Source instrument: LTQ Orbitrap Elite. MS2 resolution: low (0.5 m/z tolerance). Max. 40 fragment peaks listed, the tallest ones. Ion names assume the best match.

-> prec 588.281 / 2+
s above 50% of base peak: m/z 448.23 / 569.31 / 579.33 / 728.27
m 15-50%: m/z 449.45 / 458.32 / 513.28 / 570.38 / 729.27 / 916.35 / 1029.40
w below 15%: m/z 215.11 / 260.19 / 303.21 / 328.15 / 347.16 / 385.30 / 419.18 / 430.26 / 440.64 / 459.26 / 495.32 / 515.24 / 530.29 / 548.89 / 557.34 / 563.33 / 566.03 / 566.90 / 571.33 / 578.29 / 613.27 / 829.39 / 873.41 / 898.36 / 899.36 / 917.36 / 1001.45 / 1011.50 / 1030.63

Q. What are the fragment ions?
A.
* 260.19 = y2+
* 347.16 = y3+
* 430.26 = y4-H2O+
* 448.23 = y4+
* 515.24 = b9++
* 563.33 = y5+
* 579.33 = precursor-H2O++
* 613.27 = b5+
* 728.27 = b6+
* 729.27 = b6+ 13C
* 829.39 = b7+
* 898.36 = b8-H2O+
* 916.35 = b8+
* 917.36 = b8+ 13C
* 1001.45 = a9+
* 1011.50 = b9-H2O+
* 1029.40 = b9+

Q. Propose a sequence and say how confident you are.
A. [Gln->pyro-Glu]-QSREEDTSLK (0.99)

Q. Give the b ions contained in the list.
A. b5, b6, b7, b8 and b9.

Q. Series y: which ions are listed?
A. y2, y3, y4 and y5.